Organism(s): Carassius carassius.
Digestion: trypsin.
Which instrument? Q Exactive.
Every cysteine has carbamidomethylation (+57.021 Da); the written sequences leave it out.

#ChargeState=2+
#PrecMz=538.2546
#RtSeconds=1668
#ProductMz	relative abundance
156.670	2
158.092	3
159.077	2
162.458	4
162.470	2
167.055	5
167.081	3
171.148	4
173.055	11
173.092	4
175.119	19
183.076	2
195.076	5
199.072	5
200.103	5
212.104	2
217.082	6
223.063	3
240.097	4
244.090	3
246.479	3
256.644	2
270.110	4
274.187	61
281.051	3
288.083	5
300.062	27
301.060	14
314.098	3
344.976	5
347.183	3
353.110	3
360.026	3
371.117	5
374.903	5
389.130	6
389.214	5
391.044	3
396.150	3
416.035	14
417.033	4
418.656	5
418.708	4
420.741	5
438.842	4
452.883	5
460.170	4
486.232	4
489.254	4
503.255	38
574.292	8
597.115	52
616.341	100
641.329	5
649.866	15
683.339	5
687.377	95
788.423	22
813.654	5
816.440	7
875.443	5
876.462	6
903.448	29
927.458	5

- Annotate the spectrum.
  158.092 (y1-NH3), 173.055 (b2), 173.092 (internal TA), 175.119 (y1), 199.072 (internal DT-H2O), 217.082 (internal DT), 274.187 (y2), 288.083 (b3), 371.117 (b4-H2O), 389.130 (b4), 389.214 (y3), 460.170 (b5), 486.232 (y4-NH3), 503.255 (y4), 616.341 (y5), 687.377 (y6), 788.423 (y7), 903.448 (y8)

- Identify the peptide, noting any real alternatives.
  GDDTALNDVR
ID confidence: 99%

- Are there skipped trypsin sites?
  None present.

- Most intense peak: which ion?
  m/z 616.341 represents y5, namely the last 5 residues (LNDVR), charge 1+.